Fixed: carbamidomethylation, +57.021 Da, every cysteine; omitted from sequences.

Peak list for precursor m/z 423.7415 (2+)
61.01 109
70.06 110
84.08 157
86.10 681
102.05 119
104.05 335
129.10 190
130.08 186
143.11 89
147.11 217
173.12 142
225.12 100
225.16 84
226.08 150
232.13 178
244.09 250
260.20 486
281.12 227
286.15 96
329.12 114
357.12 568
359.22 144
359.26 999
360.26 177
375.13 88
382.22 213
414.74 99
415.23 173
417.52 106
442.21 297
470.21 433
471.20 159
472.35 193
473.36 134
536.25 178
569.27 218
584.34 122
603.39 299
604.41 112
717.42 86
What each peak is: 147.11: y1 +K; 260.20: y2 +L; 359.26: y3 +V; 472.35: y4 +I; 603.39: y5 +M; 359.22: y6++ +N; 375.13: b3 +ENM; 129.10: y1-H2O; 130.08: y1-NH3; 226.08: b2-H2O; 357.12: b3-H2O; 470.21: b4-H2O; 569.27: b5-H2O; 102.05: a1; 86.10: Imm-L/I; 104.05: Imm-M
Putative peptide: ENMIVLK
Match probability: 99%
Other candidates: none close
Mods: none
Molecular formula: C37H67N9O11S
Calculated mass: 845.4681 Da
Share of listed intensity explained: 60%
Cleavages seen: 6 of 6
From protein: Glutamate decarboxylase (L484_007798, W9REF8)
Protein positions: 212-218
Residues whose order the peaks leave open: none

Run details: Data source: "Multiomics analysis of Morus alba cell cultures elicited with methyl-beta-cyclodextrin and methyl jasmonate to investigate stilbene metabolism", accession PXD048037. Sample from Morus alba. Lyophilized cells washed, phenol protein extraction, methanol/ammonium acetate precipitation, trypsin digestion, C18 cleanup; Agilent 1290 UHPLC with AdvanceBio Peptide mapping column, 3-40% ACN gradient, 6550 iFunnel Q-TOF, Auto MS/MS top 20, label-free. The sample: material: suspension culture cells; extract: total protein, phenol extraction, tryptic digest; time: 24 h. The digesting enzyme was trypsin. Instrument: 6550 iFunnel Q-TOF LC/MS (fragmentation by CID).